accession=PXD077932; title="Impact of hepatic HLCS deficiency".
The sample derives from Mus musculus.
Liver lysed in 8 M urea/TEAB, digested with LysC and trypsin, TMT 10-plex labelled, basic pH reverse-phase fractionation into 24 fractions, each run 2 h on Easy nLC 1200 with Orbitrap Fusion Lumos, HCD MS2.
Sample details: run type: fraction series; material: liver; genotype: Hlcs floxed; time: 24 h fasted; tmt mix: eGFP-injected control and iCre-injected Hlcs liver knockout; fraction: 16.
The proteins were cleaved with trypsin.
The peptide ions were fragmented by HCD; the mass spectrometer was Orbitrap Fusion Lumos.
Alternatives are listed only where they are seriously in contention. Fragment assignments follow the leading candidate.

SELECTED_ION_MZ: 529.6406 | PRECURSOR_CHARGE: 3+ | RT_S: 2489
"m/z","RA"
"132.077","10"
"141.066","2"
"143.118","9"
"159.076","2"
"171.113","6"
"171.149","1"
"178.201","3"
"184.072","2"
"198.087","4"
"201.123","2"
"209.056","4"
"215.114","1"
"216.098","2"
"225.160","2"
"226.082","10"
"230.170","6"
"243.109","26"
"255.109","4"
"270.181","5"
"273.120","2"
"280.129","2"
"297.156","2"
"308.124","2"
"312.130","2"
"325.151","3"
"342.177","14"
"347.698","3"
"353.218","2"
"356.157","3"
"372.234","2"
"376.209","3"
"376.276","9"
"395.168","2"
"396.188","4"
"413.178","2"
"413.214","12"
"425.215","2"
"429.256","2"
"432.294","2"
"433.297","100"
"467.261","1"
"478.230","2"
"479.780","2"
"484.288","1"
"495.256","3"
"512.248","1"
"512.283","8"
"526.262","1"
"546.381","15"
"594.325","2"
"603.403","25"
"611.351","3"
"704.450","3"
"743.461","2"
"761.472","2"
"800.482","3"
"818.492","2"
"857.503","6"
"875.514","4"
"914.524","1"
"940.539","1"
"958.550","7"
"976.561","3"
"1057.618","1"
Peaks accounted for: {"y2": 433.297, "b2": 243.109, "y4": 603.403, "y3": 546.381, "b3": 342.177, "b4": 413.214, "b2-NH3": 226.082, "y1": 376.276, "int. VA-CO": 143.118, "b5": 512.283, "y9-H2O": 958.550, "int. VA": 171.113, "whole tag": 230.170, "y8-H2O": 857.503, "int. VAV": 270.181, "int. TGG-H2O": 198.087, "y8": 875.514, "b4-NH3": 396.188, "b3-NH3": 325.151, "y9": 976.561, "b5-NH3": 495.256, "y5": 704.450, "y7-H2O": 800.482, "b6": 611.351, "y6-H2O": 743.461, "int. TGG": 216.098, "int. TGGG": 273.120, "y7": 818.492, "int. VT": 201.123, "int. TG": 159.076, "y6-H2O^2": 372.234, "y9-H2O^2": 479.780, "y6": 761.472, "b6-NH3": 594.325, "y8-H2O^2": 429.256, "int. TG-H2O": 141.066, "y10-H2O": 1057.618, "a5": 484.288, "a2": 215.114}
Possible sequences:
#1 NQVAVVTGGGTGIGK(tmt) (prob. 99%)
Formula: C65[13C]4H120N19[15N]O22 | Precursor error: +0.6 ppm | Share of listed intensity explained: 84% | Bonds covered: 13 of 14 | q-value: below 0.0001 | Source protein: Peroxisomal trans-2-enoyl-CoA reductase (Pecr, Q99MZ7) | Stretches of unproven order: N1-Q2